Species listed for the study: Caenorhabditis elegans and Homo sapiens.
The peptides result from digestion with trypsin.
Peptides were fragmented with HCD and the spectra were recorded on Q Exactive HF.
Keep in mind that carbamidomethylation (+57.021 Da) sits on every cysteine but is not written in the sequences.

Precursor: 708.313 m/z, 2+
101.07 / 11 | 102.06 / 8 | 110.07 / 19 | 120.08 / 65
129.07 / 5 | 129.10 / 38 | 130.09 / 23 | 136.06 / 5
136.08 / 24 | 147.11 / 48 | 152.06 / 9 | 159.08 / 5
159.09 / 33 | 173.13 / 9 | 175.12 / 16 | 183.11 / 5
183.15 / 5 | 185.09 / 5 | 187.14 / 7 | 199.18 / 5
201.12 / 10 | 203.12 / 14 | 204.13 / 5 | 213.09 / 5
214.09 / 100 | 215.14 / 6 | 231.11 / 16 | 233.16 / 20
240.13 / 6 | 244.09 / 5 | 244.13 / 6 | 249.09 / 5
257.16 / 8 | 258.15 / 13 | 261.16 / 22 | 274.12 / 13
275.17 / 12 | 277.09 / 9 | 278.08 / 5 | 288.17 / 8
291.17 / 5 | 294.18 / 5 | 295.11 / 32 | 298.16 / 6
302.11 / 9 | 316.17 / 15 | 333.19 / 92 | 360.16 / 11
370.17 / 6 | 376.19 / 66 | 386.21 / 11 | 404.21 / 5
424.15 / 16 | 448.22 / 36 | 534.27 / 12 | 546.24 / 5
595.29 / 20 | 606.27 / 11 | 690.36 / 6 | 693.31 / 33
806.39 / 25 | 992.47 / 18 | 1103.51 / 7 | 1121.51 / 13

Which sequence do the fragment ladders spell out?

Neutral mass 1414.611 Da (precursor m/z 708.313, 2+).

The y series is read from the C-terminus and starts from water plus a proton (19.018):
y1 147.11: +128.09 = K
y2 275.17: +128.06 = Q
y3 404.21: +129.04 = E
y5 606.27: +202.06 = maybe A + M, or D + S; order not shown
y6 693.31: +87.04 = S
y7 806.39: +113.08 = L/I
y8 992.47: +186.08 = W
y9 1121.51: +129.04 = E
Delta mass, final y ion to intact peptide (MH+): 294.11 = maybe F + M(+15.99), or M + Y; order not shown

Reading the b ions from the N-terminus, with a proton (1.007) as the start:
b2 295.11: +294.10 = maybe F + M(+15.99), or M + Y; order not shown
b3 424.15: +129.04 = E

Reading, N- to C-terminus: {294.10}EWLS{202.06}EQK (unresolved stretches are given as masses). Mass does not tell L from I, so L stands for either.

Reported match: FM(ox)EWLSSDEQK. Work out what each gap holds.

294.10: FM(ox), 294.104 by calculation
202.06: SD, 202.059 by calculation
Calculated mass 1414.607 Da; observed 1414.611 Da.

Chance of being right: 0.99
Labelled peaks:
* 120.08 = immonium F
* 147.11 = y1
* 129.10 = y1-H2O
* 159.09 = immonium W
* 693.31 = y6
* 295.11 = b2
* 806.39 = y7
* 130.09 = y1-NH3
* 992.47 = y8
* 424.15 = b3
* 231.11 = b2-CH4SO
* 258.15 = y2-NH3
* 1121.51 = y9
* 275.17 = y2
* 101.07 = immonium Q
* 386.21 = y3-H2O
* 606.27 = y5
* 360.16 = b3-CH4SO
* 257.16 = y2-H2O
* 102.06 = immonium E
* 1103.51 = y9-H2O
* 404.21 = y3